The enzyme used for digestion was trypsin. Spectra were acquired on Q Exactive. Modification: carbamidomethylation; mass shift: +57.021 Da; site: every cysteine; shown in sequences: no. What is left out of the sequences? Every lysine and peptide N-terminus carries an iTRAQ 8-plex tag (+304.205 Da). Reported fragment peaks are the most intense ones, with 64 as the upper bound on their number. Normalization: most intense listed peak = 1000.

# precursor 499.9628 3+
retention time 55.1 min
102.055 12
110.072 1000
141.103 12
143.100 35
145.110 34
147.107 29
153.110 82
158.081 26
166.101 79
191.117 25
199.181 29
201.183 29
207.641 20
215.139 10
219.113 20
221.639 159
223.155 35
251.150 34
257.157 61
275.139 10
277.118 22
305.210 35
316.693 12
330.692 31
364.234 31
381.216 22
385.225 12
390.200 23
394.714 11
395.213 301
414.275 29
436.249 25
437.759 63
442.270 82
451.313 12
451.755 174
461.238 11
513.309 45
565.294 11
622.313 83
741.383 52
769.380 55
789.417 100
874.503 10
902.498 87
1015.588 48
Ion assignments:
- y1-H2O, 102.06
- imm(H), 110.07
- internal-AF-CO, 191.12
- y2-H2O, 215.14
- internal-AF, 219.11
- b1++, 221.64
- internal-IH-CO, 223.16
- internal-IH, 251.15
- b2++, 257.16
- internal-FE, 277.12
- intact tag, 305.21
- b3++, 330.69
- internal-IIH, 364.23
- internal-FEI, 390.20
- b4++, 395.21
- a1, 414.28
- b1, 442.27
- b5++, 451.76
- internal-AFEI, 461.24
- b2, 513.31
- b4, 789.42
- a5, 874.50
- b5, 902.50
- b6, 1015.59
Best match: HAFEIIHLLT - 95%
Mods: only the fixed ones; Monoisotopic mass: 1496.8658 Da; Precursor mass error: +0.5 ppm; Explained intensity: 76%; Bonds covered: 6 of 9; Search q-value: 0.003; Precursor neutral mass: 1496.867 Da; Peptide ends: one end was not made by the enzyme